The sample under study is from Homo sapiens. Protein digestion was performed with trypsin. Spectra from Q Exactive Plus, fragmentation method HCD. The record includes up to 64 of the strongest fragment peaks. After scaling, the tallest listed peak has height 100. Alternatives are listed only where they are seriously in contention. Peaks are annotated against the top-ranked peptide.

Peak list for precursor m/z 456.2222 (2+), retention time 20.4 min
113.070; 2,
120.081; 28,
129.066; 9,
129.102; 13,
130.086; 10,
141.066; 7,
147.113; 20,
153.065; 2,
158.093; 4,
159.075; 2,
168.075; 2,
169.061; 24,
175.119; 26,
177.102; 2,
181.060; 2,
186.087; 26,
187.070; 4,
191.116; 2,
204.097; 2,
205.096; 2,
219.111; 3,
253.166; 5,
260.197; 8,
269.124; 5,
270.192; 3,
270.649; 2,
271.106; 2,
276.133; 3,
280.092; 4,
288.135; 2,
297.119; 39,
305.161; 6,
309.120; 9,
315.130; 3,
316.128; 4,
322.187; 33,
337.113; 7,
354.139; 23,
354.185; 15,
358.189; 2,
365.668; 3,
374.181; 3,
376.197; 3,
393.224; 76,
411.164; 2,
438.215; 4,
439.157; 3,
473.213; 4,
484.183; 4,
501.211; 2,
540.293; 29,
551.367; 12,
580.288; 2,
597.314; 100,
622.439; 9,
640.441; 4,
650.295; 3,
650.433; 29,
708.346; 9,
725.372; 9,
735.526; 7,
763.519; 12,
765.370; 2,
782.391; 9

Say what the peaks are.
- 175.119: y1
- 322.187: y2
- 393.224: y3
- 540.293: y4
- 270.649: y4^2
- 597.314: y5
- 725.372: y6
- 782.391: y7
- 187.070: b2
- 315.130: b3
- 158.093: y1-17
- 305.161: y2-17
- 376.197: y3-17
- 580.288: y5-17
- 708.346: y6-17
- 765.370: y7-17
- 169.061: b2-18
- 297.119: b3-18
- 354.139: b4-18
- 501.211: b5-18
- 159.075: a2
- 177.102: internal GF-28
- 186.087: internal GQ
- 191.116: internal FA-28
- 205.096: internal GF
- 219.111: internal FA
- 276.133: internal GFA
- 120.081: immonium F

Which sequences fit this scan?
EGQGFAFR (confidence 99%)

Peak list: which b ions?
b2 and b3.

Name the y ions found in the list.
y1, y2, y3, y4, y5, y6 and y7.